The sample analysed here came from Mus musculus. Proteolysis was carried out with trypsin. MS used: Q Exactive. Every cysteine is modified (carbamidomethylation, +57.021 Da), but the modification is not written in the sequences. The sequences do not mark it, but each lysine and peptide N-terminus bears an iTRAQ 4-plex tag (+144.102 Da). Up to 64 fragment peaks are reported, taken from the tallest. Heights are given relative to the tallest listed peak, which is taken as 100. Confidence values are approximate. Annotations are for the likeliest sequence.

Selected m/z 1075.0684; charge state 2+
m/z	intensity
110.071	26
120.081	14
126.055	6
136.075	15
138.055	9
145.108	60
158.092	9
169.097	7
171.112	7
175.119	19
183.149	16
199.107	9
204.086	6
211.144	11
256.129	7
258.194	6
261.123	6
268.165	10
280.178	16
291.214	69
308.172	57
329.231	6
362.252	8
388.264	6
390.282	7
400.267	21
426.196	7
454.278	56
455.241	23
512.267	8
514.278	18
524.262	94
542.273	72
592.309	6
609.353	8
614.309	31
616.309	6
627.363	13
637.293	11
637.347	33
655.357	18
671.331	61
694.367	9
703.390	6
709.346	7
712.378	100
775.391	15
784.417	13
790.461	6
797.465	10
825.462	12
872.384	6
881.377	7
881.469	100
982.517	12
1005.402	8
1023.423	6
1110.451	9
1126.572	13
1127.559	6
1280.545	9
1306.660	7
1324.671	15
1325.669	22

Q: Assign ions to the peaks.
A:
120.08	immonium F
136.08	immonium Y
145.11	intact tag
171.11	LG internal
183.15	LP-28 internal
199.11	PT internal
211.14	LP internal
256.13	PTG internal
268.17	GLP internal
280.18	a1
291.21	y1
308.17	b1
454.28	y2
455.24	b2
514.28	a3
524.26	b3-18
542.27	b3
614.31	y3
627.36	a4
637.35	b4-18
655.36	b4
671.33	y4
694.37	b5-18
712.38	b5
784.42	y5
797.47	a6
825.46	b6
881.47	y6
982.52	y7
1126.57	y9
1306.66	y11-18
1324.67	y11
1325.67	y11 isotope

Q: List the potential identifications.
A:
1. YFSLGLPTGSTPLGCYK (99%)

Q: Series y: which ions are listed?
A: y1, y2, y3, y4, y5, y6, y7, y9 and y11.